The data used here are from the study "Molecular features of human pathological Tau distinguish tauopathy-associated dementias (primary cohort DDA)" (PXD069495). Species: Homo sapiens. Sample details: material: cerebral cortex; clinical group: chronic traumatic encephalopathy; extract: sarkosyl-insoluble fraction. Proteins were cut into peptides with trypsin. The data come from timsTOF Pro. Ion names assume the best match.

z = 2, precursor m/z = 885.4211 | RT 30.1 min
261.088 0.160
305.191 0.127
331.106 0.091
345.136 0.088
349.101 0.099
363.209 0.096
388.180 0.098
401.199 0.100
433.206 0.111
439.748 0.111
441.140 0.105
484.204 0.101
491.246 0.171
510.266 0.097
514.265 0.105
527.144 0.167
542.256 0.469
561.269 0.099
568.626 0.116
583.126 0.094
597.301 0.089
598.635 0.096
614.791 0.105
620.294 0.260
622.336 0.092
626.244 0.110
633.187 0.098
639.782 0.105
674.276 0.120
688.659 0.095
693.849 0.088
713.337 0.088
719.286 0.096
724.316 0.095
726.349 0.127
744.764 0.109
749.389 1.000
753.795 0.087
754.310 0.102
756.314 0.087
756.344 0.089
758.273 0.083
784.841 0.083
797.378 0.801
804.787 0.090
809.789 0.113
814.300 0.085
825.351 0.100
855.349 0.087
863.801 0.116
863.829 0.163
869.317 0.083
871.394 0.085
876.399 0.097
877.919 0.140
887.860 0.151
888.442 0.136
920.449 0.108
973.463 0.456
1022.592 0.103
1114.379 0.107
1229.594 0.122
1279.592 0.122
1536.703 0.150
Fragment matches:
491.246,y5
620.294,y6 +E
876.399,y8 +QQ
973.463,y9 +P
614.791,y12(2+) +PSA
749.389,y14(2+) +LR
542.256,b4
726.349,b6 +PS
797.378,b7 +A
1279.592,b11
1536.703,b14 +GEA
724.316,b13-H2O(2+)
514.265,a4
Proposed sequence: [+27.9949]-EDLRPSAPQQEGEASK
Match confidence: fairly confident
Could also be: nothing close
Formula: C72H116N22O30
Bonds covered: 8 of 15
Organism: Homo sapiens
Order not shown by the fragments: E1-D2, L3-R4, P5-S6, G12-A14, S15-K16